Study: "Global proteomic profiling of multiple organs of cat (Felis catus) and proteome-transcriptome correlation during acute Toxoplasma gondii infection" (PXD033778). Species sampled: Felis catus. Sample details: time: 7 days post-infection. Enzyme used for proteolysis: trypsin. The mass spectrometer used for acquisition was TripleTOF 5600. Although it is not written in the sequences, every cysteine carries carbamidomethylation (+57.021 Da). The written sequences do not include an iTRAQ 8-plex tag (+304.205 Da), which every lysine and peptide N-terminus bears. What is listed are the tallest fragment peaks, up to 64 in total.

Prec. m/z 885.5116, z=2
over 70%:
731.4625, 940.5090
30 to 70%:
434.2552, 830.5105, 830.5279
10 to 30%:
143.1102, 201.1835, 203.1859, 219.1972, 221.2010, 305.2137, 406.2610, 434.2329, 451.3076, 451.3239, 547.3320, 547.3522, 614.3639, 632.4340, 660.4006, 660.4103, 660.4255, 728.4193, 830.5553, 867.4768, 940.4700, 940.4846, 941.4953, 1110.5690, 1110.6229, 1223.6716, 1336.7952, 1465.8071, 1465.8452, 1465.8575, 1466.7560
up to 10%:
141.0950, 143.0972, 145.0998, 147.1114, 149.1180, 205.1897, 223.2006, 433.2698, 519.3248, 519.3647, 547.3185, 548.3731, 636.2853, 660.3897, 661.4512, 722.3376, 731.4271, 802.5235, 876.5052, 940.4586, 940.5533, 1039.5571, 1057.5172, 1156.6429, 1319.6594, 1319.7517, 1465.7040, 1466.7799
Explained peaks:
451.3239	y(1)
728.4193	y(3)
940.5090	y(5)
1039.5571	y(6)
1110.6229	y(7)
1223.6716	y(8)
1336.7952	y(9)
434.2552	b(1)
547.3320	b(2)
660.4255	b(3)
731.4625	b(4)
830.5279	b(5)
1156.6429	b(8)
1319.7517	y(9)-NH3
660.3897	y(9)-NH3^2
406.2610	a(1)
632.4340	a(3)
876.5052	precursor-H2O^2
305.2137	tag ion
Plausible peptides:
* ELLAVPDNYK (confidence 99%)
PTMs: only the fixed ones
Chemical formula: C67[13C]14H132N18[15N]2O23
Calculated monoisotopic mass: 1769.0185 Da
Precursor mass error: -5.5 ppm
Cleavages seen: 8 of 9
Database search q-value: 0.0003
Source protein: Phosphoserine aminotransferase (PSAT1, A0ABI7Y154)
Position in protein: 62-71
Protein's organism: Felis catus
Order not shown by the fragments: P6-D7